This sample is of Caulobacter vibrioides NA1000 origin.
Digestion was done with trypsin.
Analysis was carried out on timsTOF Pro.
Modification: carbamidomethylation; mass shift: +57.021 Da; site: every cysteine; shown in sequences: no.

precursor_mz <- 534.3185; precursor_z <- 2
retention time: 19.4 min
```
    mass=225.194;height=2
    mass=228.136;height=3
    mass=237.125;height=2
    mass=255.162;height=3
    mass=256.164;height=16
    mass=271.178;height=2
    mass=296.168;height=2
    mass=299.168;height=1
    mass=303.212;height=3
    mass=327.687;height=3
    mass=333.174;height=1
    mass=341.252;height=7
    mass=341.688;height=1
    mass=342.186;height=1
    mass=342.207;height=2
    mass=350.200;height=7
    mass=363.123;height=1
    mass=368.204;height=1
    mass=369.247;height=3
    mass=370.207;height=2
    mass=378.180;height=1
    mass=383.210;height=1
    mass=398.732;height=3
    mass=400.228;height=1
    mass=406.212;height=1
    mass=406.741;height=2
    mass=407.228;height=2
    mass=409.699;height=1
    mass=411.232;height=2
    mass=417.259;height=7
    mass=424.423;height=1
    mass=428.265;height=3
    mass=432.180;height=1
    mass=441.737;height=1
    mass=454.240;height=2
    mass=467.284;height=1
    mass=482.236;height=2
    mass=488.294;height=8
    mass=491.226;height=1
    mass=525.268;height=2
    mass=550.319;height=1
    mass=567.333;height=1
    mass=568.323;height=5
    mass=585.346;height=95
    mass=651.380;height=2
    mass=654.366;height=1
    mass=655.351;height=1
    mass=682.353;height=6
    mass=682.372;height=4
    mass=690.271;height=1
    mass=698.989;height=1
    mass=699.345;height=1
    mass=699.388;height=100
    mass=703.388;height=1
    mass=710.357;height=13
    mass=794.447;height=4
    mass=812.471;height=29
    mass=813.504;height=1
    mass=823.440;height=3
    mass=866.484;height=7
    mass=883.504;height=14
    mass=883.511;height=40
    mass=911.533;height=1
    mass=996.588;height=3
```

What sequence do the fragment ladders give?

Precursor: m/z 534.3185; charge: 2+; neutral mass: 1066.622 Da.

y ladder as read from the C-terminus, with water plus a proton (19.018) as the base:
y2 303.212: +284.194 = possibly K + R
y3 417.259: +114.047 = N
y4 488.294: +71.035 = A
y5 585.346: +97.052 = P
y6 699.388: +114.042 = N
y7 812.471: +113.083 = L/I
y8 883.511: +71.040 = A
y9 996.588: +113.077 = L/I
Subtract the last y ion from the whole peptide (MH+): 71.04 = A

We read the b series from the N-terminus, starting from a proton (1.007):
b(n) 256.164: +255.157 = possibly R + V
b(n) 369.247: +113.083 = L/I
b(n) 651.380: +282.133 = a gap, left open
How far from the last b ion to MH+ minus water? 398.24 = a gap, left open

That gives ALALNPAN(284.194 Da); these steps do not settle the rest. Any L could be I.

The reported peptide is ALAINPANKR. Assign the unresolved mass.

284.194 Da is KR, whose residues add up to 284.196.
Total: 1066.625 Da calculated, 1066.622 Da from the precursor.

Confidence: 0.99
Peak assignments:
| m/z | ion |
|---|---|
| 303.212 | y2 |
| 417.259 | y3 |
| 488.294 | y4 |
| 585.346 | y5 |
| 699.388 | y6 |
| 350.200 | y6^2 |
| 812.471 | y7 |
| 406.741 | y7^2 |
| 883.511 | y8 |
| 996.588 | y9 |
| 256.164 | b3 |
| 369.247 | b4 |
| 651.380 | b7 |
| 400.228 | y3-17 |
| 568.323 | y5-17 |
| 682.372 | y6-17 |
| 341.688 | y6-17^2 |
| 866.484 | y8-17 |
| 341.252 | a4 |
| 228.136 | int IN |
| 299.168 | int AIN |
| 411.232 | int PANK |